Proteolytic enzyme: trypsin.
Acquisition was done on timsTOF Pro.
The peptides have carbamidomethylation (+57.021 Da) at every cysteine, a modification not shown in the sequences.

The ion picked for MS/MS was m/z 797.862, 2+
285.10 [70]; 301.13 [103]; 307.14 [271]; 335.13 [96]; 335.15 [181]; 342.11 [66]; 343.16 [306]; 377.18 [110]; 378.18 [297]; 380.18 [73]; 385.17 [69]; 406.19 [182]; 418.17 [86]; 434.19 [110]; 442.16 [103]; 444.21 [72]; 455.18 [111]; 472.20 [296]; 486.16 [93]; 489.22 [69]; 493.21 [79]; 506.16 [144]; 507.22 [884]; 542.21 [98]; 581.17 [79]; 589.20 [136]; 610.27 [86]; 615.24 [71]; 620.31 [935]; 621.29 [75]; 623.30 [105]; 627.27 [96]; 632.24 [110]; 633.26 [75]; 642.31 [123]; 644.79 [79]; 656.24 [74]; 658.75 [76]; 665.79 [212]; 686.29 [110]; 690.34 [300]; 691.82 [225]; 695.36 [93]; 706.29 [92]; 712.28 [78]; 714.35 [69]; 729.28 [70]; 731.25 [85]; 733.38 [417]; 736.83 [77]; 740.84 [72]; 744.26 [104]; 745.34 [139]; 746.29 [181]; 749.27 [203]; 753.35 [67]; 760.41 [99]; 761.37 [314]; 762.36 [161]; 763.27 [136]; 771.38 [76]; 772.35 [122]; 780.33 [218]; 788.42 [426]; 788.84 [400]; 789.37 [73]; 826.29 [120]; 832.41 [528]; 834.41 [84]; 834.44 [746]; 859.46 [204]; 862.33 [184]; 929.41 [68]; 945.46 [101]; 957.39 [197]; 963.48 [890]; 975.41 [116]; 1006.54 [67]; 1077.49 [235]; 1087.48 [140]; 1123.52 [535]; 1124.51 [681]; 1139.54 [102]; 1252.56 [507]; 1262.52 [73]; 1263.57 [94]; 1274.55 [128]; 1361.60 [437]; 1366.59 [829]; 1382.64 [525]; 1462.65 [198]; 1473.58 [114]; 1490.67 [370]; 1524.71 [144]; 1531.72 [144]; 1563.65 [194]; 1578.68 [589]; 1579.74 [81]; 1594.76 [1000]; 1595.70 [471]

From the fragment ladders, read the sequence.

The 2+ precursor at m/z 797.862 corresponds to a neutral mass of 1593.709 Da.

With water plus a proton (19.018) as the starting point, the y ladder from the C-terminus reads:
y2 307.14: +288.12 = possibly C(+57.02) + K (order not shown)
y3 378.18: +71.04 = A
y4 507.22: +129.04 = E
y5 620.31: +113.09 = L/I
y6 733.38: +113.07 = L/I
y7 834.44: +101.06 = T
y8 963.48: +129.04 = E
y9 1123.52: +160.04 = C(+57.02)
y10 1252.56: +129.04 = E
y11 1366.59: +114.03 = N
End of the y ladder to MH+: 228.13 = possibly D + L/I, or E + V (order not shown)

b ladder as read from the N-terminus, with a proton (1.007) as the base:
b? 343.16: +342.15 = a gap that this step does not resolve
b? 472.20: +129.04 = E
b? 632.24: +160.04 = C(+57.02)
b? 862.33: +230.09 = possibly E + T, or M + V (order not shown)
b? 975.41: +113.08 = L/I

What the steps support is [228.13]NECETLLEA[288.12]; they leave the rest open. L stands for leucine or isoleucine, which have the same mass.

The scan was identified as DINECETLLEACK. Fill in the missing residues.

228.13 = DI (calculated 228.111)
288.12 = C(cam)K (calculated 288.126)
The whole peptide comes to 1593.701 Da, against 1593.709 measured.

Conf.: 99%
Ion assignments:
307.14	y2
343.16	b3
378.18	y3
444.21	a4
455.18	b4-NH3
472.20	b4
489.22	y4-H2O
507.22	y4
620.31	y5
632.24	b5
733.38	y6
744.26	b6-NH3
788.84	precursor-H2O^2+
834.44	y7
862.33	b7
945.46	y8-H2O
957.39	b8-H2O
963.48	y8
975.41	b8
1123.52	y9
1124.51	y9 isotope
1252.56	y10
1366.59	y11
1462.65	y12-NH3